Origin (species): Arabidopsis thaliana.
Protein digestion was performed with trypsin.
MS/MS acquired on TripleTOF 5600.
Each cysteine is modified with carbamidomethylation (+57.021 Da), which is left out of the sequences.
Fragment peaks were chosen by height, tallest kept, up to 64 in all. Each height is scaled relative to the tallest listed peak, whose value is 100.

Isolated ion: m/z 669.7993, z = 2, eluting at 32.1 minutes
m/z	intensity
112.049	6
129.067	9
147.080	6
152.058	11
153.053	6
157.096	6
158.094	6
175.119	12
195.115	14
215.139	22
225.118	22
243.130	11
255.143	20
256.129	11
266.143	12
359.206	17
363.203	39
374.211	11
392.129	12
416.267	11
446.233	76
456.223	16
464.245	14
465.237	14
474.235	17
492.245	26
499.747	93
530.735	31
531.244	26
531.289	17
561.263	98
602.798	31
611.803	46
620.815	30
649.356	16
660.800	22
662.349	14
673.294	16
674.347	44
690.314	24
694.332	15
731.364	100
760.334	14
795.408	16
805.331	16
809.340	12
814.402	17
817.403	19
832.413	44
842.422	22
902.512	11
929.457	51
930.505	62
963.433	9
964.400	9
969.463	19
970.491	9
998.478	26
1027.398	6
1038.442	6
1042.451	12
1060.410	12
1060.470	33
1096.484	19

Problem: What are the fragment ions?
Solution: 158.09 -> y1-NH3, 175.12 -> y1, 215.14 -> a2, 243.13 -> b2, 255.14 -> y2-NH3, 256.13 -> internal PTG, 359.21 -> y3, 392.13 -> b3-H2O, 446.23 -> y4, 465.24 -> y9^2, 499.75 -> y10-H3PO4^2, 561.26 -> y5, 620.82 -> precursor-H3PO4^2, 660.80 -> precursor-H2O^2, 674.35 -> y6, 731.36 -> y7, 760.33 -> b7-H2O, 814.40 -> y8-H2O, 832.41 -> y8, 929.46 -> y9, 969.46 -> b10-H3PO4, 998.48 -> y10-H3PO4, 1096.48 -> y10

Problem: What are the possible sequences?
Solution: ELS(ph)PTGLDSSPR
P(correct): 99%

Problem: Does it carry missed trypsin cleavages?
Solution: There are none.

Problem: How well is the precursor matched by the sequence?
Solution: Calculated m/z 669.8005 implies an error of -1.8 ppm.

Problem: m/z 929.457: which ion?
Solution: m/z 929.457 is identified as y9, representing the last 9 residues (PTGLDSSPR), charge 1+.

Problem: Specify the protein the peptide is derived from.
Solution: Zinc finger CCCH domain-containing protein 46 (At3g51950, Q9SV09), residues 350 to 361 (shared; other genes: 2).